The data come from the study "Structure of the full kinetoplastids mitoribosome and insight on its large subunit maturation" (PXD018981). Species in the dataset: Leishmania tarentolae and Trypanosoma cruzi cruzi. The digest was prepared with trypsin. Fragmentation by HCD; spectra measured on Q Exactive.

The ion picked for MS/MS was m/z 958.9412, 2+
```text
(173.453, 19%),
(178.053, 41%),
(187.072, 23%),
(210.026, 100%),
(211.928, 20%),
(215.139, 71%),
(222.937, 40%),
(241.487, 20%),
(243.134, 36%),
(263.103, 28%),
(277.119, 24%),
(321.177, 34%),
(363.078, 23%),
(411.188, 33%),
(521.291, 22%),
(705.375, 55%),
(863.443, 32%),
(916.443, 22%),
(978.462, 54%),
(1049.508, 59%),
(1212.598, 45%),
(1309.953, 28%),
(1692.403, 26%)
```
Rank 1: EIADFEYADGTPSSISSK, probability 90%
Modifications: none; Monoisotopic mass: 1915.8687 Da; Precursor error: -0.5 ppm; Intensity explained: 55%; Bonds covered: 7 of 17; Source protein: Uncharacterized protein (LtaPh_1301300, A0A640KC34); Residues: 86-103; Neutral mass: 1915.868 Da; Order not fixed by the main ion series: E1-I2, A3-Y7, G10-T11, P12-S13, S14-I15, S16-K18
Interpreted peaks:
- 187.07: AD internal
- 215.14: a2
- 243.13: b2
- 263.10: DF internal
- 277.12: FE internal
- 321.18: y3
- 411.19: b4-H2O
- 521.29: y5
- 705.38: y7
- 863.44: y9
- 978.46: y10
- 1049.51: y11